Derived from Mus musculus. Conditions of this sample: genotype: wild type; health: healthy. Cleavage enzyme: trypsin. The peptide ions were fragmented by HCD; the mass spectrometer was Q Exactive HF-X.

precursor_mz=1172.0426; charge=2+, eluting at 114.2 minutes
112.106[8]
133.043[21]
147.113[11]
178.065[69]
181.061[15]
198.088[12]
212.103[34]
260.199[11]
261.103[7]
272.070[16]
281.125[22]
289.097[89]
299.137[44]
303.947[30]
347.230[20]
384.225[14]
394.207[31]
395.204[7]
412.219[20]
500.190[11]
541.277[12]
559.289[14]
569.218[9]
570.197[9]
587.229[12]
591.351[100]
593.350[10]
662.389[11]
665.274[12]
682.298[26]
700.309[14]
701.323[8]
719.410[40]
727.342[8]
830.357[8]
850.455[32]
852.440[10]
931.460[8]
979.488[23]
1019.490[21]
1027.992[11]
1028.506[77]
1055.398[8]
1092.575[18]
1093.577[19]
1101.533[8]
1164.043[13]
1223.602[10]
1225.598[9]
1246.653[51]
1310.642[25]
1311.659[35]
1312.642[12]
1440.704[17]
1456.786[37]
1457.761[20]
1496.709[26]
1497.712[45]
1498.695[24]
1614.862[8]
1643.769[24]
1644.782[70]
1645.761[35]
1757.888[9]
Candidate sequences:
#1 C[+57.0215]QPNSIFGESMIEMGAPFSLK [confident, 99%]
Mass error: -1.6 ppm
Cleavages seen: 16 of 20
Protein match: Prostaglandin G/H synthase 1 (Ptgs1, P22437)
Position in protein: 514-534
Taxon: Mus musculus
Measured neutral mass: 2342.071 Da
Order not shown by the fragments: C1-Q2, P3-N4, G8-E9, P17-F18
Ion assignments:
112.106[8] = n/a
133.043[21] = a1
147.113[11] = y1
178.065[69] = n/a
181.061[15] = n/a
198.088[12] = n/a
212.103[34] = internal PN
260.199[11] = y2
261.103[7] = a2
272.070[16] = b2-NH3
281.125[22] = internal PNS-H2O
289.097[89] = b2
299.137[44] = internal PNS
303.947[30] = n/a
347.230[20] = y3
384.225[14] = n/a
394.207[31] = n/a
395.204[7] = n/a
412.219[20] = internal PNSI
500.190[11] = b4
541.277[12] = n/a
559.289[14] = internal PNSIF
569.218[9] = b5-H2O
570.197[9] = b5-NH3
587.229[12] = b5
591.351[100] = y5
593.350[10] = n/a
662.389[11] = y6
665.274[12] = n/a
682.298[26] = b6-H2O
700.309[14] = b6
701.323[8] = n/a
719.410[40] = y7
727.342[8] = n/a
830.357[8] = b7-NH3
850.455[32] = y8
852.440[10] = n/a
931.460[8] = n/a
979.488[23] = y9
1019.490[21] = y19-NH3²⁺
1027.992[11] = y19²⁺
1028.506[77] = n/a
1055.398[8] = n/a
1092.575[18] = y10
1093.577[19] = y10 iso1
1101.533[8] = n/a
1164.043[13] = n/a
1223.602[10] = y11
1225.598[9] = n/a
1246.653[51] = n/a
1310.642[25] = y12
1311.659[35] = n/a
1312.642[12] = n/a
1440.704[17] = n/a
1456.786[37] = n/a
1457.761[20] = n/a
1496.709[26] = y14
1497.712[45] = y14 iso1
1498.695[24] = n/a
1614.862[8] = n/a
1643.769[24] = y15
1644.782[70] = n/a
1645.761[35] = n/a
1757.888[9] = n/a